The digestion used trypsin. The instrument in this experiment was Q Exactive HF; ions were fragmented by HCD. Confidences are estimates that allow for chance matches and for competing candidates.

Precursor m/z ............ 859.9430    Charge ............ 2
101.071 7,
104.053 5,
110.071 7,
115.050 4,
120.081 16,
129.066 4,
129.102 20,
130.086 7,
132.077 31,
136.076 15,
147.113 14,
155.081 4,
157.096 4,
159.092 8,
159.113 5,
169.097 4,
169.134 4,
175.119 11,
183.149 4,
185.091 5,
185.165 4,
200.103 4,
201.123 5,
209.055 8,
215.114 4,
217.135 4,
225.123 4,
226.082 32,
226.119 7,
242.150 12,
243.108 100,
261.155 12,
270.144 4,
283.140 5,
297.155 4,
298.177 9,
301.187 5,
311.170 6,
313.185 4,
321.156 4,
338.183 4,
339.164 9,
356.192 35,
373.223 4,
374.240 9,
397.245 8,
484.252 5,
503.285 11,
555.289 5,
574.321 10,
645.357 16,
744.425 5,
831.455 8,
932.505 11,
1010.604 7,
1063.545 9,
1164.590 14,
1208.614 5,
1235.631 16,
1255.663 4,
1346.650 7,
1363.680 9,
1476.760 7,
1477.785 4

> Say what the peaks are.
m/z 147.113: y1 +K
m/z 261.155: y2 +N
m/z 374.240: y3 +L
m/z 503.285: y4 +E
m/z 574.321: y5 +A
m/z 645.357: y6 +A
m/z 744.425: y7 +V
m/z 831.455: y8 +S
m/z 932.505: y9 +T
m/z 1063.545: y10 +M
m/z 1164.590: y11 +T
m/z 1235.631: y12 +A
m/z 1363.680: y13 +Q
m/z 1476.760: y14 +L
m/z 243.108: b2 +NQ
m/z 356.192: b3 +L
m/z 484.252: b4 +Q
m/z 555.289: b5 +A
m/z 129.102: y1-H2O
m/z 130.086: y1-NH3
m/z 1346.650: y13-NH3
m/z 226.082: b2-NH3
m/z 338.183: b3-H2O
m/z 339.164: b3-NH3
m/z 215.114: a2
m/z 200.103: int. QA
m/z 242.150: int. QL
m/z 313.185: int. LQA
m/z 101.071: immonium Q
m/z 104.053: immonium M

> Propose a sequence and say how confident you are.
NQLQATMTSVAAELNK (prob. 99%)